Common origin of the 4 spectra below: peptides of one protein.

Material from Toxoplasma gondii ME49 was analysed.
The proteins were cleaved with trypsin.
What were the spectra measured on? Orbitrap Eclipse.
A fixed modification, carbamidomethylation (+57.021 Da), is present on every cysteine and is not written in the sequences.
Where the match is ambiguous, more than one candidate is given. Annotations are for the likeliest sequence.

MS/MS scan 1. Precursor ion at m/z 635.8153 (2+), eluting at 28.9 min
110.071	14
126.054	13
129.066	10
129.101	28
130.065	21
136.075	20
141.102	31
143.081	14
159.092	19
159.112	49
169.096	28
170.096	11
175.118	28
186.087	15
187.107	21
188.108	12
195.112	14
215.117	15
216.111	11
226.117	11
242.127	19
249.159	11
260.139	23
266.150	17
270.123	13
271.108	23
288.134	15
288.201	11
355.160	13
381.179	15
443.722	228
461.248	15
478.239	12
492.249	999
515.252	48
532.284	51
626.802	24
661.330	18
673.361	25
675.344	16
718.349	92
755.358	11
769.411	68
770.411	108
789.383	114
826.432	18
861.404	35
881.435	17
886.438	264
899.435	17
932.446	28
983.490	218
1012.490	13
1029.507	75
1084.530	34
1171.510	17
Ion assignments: 129.07 internal-AG, 141.10 internal-PA-CO, 143.08 internal-AA, 159.09 imm(W), 169.10 internal-PA, 175.12 y1, 195.11 internal-PP, 226.12 internal-PAG, 260.14 a2, 266.15 internal-PPA, 270.12 b2-H2O, 288.13 b2, 355.16 internal-PAGE, 443.72 y9++, 461.25 y4, 492.25 y10++, 515.25 y5-NH3, 532.28 y5, 626.80 precursor-H2O++, 661.33 y6, 718.35 y7, 789.38 y8, 886.44 y9, 983.49 y10, 1084.53 y11
Call: WTPPAGEAAQSR
Confidence: almost certain, 99%

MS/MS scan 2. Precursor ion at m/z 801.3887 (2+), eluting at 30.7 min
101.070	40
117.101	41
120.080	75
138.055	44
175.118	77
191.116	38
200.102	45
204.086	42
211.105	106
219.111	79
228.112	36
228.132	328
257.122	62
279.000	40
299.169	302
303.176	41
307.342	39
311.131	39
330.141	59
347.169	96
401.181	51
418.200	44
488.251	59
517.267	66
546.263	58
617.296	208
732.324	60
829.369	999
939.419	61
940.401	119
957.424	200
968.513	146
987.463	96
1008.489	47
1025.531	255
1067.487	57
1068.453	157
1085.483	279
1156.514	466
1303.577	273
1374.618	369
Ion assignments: 101.07 imm(Q), 120.08 imm(F), 175.12 y1, 191.12 internal-AF-CO, 200.10 internal-QA, 211.11 b2-NH3, 219.11 internal-AF, 228.13 b2, 257.12 internal-QQ, 299.17 b3, 303.18 y3, 347.17 internal-QAF, 418.20 internal-QAFA, 488.25 y5, 517.27 b5, 617.30 y6, 732.32 y7, 829.37 y8, 939.42 y9-H2O, 940.40 y9-NH3, 957.42 y9, 1067.49 y10-H2O, 1068.45 y10-NH3, 1085.48 y10, 1156.51 y11, 1303.58 y12, 1374.62 y13
Call: VQAFAQQPDENAAGR
Confidence: almost certain, 99%

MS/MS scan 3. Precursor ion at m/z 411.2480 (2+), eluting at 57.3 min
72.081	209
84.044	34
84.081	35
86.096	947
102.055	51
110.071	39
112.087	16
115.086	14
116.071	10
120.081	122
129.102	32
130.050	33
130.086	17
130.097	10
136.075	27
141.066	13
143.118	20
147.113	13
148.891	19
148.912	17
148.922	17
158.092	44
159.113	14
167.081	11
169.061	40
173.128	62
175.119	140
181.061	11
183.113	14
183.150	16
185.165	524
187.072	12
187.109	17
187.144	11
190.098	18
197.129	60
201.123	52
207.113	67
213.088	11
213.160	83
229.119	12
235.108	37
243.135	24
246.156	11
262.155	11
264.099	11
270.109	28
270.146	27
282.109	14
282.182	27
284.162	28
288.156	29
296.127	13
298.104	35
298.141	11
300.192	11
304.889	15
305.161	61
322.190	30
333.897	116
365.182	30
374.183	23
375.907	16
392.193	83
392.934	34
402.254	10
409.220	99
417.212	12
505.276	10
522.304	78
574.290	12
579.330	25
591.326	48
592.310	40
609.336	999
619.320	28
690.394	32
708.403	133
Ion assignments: 72.08 imm(V), 86.10 imm(L/I), 112.09 imm(R-NH3), 120.08 imm(F), 158.09 y1-NH3, 159.11 internal-VS-CO, 173.13 internal-SL-CO, 175.12 y1, 183.11 internal-SL-H2O, 185.17 a2, 187.11 internal-VS, 201.12 internal-SL, 207.11 internal-SF-CO, 213.16 b2, 235.11 internal-SF, 270.15 internal-SLS-H2O, 282.18 b3-H2O, 288.16 internal-SLS, 300.19 b3, 305.16 y2-NH3, 322.19 y2, 392.19 y3-NH3, 409.22 y3, 505.28 y4-NH3, 522.30 y4, 591.33 y5-H2O, 592.31 y5-NH3, 609.34 y5, 690.39 y6-H2O, 708.40 y6
Call: LVSLSFR
Confidence: almost certain, 99%

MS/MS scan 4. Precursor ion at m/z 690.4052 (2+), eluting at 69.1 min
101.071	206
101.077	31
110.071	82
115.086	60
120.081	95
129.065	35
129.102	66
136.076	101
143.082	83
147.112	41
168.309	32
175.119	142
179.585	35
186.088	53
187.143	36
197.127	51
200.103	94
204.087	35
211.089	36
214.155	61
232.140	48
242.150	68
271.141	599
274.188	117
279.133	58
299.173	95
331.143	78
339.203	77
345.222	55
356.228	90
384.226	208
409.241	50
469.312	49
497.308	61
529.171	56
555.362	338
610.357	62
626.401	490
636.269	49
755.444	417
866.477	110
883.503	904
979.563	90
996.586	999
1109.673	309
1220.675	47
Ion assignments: 101.07 imm(Q), 115.09 a2, 143.08 b2, 175.12 y1, 200.10 internal-AQ, 214.16 internal-QI-CO, 242.15 internal-QI, 271.14 b3, 274.19 y2, 345.22 y3, 356.23 a4, 384.23 b4, 469.31 a5, 497.31 b5, 555.36 y5, 610.36 y11-H2O++, 626.40 y6, 755.44 y7, 866.48 y8-NH3, 883.50 y8, 979.56 y9-NH3, 996.59 y9, 1109.67 y10
Call: AAQILQEAPLAVR
Confidence: almost certain, 99%

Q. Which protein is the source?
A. Transmembrane protein (TGME49_213310, S8F5U2).